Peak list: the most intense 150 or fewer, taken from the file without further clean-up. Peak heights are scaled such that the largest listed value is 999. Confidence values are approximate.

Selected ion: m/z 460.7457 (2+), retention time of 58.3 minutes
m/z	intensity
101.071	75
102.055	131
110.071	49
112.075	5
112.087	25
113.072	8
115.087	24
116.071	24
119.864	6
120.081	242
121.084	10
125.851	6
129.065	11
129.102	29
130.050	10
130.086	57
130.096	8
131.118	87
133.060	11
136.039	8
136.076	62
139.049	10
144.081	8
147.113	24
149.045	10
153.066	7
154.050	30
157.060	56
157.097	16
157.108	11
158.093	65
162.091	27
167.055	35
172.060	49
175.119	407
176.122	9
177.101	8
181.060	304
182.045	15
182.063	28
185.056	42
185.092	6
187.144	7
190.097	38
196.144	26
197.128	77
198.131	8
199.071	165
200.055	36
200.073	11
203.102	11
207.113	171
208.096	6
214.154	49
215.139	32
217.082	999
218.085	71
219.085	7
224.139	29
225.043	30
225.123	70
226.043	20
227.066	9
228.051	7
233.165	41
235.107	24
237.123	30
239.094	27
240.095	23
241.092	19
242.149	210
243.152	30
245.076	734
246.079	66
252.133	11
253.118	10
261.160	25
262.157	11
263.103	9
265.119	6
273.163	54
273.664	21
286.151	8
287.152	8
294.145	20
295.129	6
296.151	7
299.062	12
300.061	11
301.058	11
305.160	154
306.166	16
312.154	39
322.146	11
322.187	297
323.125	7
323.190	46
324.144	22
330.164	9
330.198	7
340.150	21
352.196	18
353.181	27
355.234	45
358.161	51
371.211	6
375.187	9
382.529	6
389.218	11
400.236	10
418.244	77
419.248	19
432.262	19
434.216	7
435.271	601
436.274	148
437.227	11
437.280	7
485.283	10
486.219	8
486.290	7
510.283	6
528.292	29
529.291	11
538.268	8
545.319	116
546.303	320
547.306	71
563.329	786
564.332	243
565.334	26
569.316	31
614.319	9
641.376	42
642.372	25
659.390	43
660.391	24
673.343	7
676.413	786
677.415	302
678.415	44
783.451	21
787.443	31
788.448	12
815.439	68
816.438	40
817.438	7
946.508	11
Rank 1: DELQLFR
Probability correct: 99%
Monoisotopic mass: 919.4763 Da; Neutral mass: 919.477 Da; Cleavage: one end was not made by the enzyme; Order not fixed by the main ion series: D1-E2
Peak labels: 101.071 = imm Q; 102.055 = imm E; 112.087 = imm R-17; 120.081 = imm F; 121.084 = imm F 13C; 157.108 = y(1)-18; 158.093 = y(1)-17; 175.119 = y(1); 176.122 = y(1) 13C; 214.154 = internal-LQ-28; 217.082 = a(2); 218.085 = a(2) 13C; 227.066 = b(2)-18; 233.165 = internal-LF-28; 242.149 = internal-LQ; 243.152 = internal-LQ 13C; 245.076 = b(2); 246.079 = b(2) 13C; 261.160 = internal-LF; 305.160 = y(2)-17; 306.166 = y(2)-17 13C; 322.187 = y(2); 323.190 = y(2) 13C; 330.164 = a(3); 330.198 = y(5)-17^2; 340.150 = b(3)-18; 355.234 = internal-LQL; 358.161 = b(3); 389.218 = internal-QLF; 418.244 = y(3)-17; 419.248 = y(3)-17 13C; 435.271 = y(3); 436.274 = y(3) 13C; 437.280 = y(3) 13C2; 486.219 = b(4); 545.319 = y(4)-18; 546.303 = y(4)-17; 547.306 = y(4)-17 13C; 563.329 = y(4); 564.332 = y(4) 13C; 565.334 = y(4) 13C2; 659.390 = y(5)-17; 660.391 = y(5)-17 13C; 676.413 = y(5); 677.415 = y(5) 13C; 678.415 = y(5) 13C2; 787.443 = y(6)-18; 788.448 = y(6)-18 13C

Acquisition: The analysed material came from Drosophila melanogaster. Proteins were proteolysed with trypsin. The fragmentation method was HCD, and the measurements were made on Q Exactive.